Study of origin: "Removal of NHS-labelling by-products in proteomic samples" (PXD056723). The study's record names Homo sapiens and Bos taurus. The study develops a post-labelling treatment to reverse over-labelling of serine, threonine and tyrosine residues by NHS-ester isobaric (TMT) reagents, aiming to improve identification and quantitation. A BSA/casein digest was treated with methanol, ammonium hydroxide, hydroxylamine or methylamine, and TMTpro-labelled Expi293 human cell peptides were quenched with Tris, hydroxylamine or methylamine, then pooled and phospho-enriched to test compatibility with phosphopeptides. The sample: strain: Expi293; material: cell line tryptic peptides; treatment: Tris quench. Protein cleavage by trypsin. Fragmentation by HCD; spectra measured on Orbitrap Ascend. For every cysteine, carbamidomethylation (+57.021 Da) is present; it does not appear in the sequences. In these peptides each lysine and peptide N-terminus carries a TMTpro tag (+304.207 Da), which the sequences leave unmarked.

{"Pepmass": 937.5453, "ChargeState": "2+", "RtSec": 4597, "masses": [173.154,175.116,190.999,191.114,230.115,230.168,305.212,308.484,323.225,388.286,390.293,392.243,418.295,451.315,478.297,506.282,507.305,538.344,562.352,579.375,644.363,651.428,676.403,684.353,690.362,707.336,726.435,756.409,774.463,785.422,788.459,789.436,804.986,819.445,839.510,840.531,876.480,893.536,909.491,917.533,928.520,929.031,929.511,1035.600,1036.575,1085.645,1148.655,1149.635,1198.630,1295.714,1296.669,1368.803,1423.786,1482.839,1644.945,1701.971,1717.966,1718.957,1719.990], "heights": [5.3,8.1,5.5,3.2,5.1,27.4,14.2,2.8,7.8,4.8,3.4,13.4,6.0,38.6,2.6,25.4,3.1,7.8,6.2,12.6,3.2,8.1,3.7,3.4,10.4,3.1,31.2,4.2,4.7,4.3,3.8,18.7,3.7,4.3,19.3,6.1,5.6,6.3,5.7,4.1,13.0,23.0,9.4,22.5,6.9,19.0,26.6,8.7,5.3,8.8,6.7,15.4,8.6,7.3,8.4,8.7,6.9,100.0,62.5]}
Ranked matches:
* SNPSVFVIFQK (prob. 99%)
Mods: only the fixed ones
Elemental formula: C76[13C]14H142N16[15N]4O22
Calculated mass: 1873.0959 Da
Bonds covered: 8 of 10
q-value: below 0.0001
Protein: Zinc finger CCCH-type antiviral protein 1 (ZC3HAV1, Q7Z2W4)
Measured neutral mass: 1873.076 Da
Residues the ladder does not order: P3-S4, F6-V7
Annotated peaks:
cleaved tag 305.212
b1+ 392.243
y1+ 451.315
a2+ 478.297
b2+ 506.282
y2-NH3+ 562.352
y2+ 579.375
y9-NH3++ 676.403
b4+ 690.362
y3+ 726.435
b5+ 789.436
y4+ 839.510
parent-NH3++ 929.031
y6+ 1085.645
b8+ 1148.655
b9+ 1295.714
y9+ 1368.803
b10+ 1423.786
y10+ 1482.839